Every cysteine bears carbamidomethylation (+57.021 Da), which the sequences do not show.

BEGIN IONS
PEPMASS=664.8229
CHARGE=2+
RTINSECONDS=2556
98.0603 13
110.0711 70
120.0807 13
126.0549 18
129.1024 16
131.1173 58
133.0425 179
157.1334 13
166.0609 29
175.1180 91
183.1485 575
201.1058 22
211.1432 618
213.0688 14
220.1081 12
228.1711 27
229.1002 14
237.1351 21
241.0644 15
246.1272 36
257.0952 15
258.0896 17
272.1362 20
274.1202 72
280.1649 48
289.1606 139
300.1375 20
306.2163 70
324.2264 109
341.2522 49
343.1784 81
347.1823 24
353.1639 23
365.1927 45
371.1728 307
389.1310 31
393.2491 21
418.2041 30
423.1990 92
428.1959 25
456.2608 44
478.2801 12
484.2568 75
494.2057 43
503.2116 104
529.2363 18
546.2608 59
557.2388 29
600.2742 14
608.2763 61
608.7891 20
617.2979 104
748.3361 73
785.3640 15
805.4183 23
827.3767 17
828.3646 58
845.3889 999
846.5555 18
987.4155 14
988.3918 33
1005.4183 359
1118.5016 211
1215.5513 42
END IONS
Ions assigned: 175.1180 [y1], 289.1606 [y2], 418.2041 [y3], 546.2608 [y4], 617.2979 [y5], 748.3361 [y6], 845.3889 [y7], 423.1990 [y7^2], 1005.4183 [y8], 503.2116 [y8^2], 1118.5016 [y9], 1215.5513 [y10], 608.2763 [y10^2], 211.1432 [b2], 324.2264 [b3], 484.2568 [b4], 272.1362 [y2-NH3], 529.2363 [y4-NH3], 600.2742 [y5-NH3], 827.3767 [y7-H2O], 828.3646 [y7-NH3], 987.4155 [y8-H2O], 988.3918 [y8-NH3], 494.2057 [y8-H2O^2], 306.2163 [b3-H2O], 183.1485 [a2], 456.2608 [a4], 201.1058 [int(PM-CO)], 229.1002 [int(PM)], 246.1272 [int(LC-CO)], 258.0896 [int(CP)], 274.1202 [int(LC)], 300.1375 [int(PMA)], 371.1728 [int(PLC)], 389.1310 [int(CPM)], 428.1959 [int(PMAQ)], 557.2388 [int(PMAQE)], 133.0425 [Imm-C(cam)]
Candidates:
- LPLCPMAQENR (prob. 0.99)
Modified residues: only the fixed ones | Error: -4.8 ppm | Share of listed intensity explained: 87% | Bond coverage: 10 of 10 | Precursor neutral mass: 1327.631 Da

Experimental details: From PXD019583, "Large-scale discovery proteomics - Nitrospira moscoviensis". The sample derives from Nitrospira moscoviensis. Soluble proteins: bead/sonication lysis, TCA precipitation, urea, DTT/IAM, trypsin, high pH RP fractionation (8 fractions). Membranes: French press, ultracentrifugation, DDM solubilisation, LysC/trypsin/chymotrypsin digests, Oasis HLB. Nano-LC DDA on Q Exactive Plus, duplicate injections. Recorded for this sample: run type: fraction series; strain: M-1; genome: NZ_CP011801.1; material: cells; medium: NOB mineral salts medium with nitrite; setting: membrane bioreactor, steady state; extract: soluble protein fraction, high pH reversed-phase fractionated; fraction: high pH fraction 5. The peptides come from proteins digested with trypsin.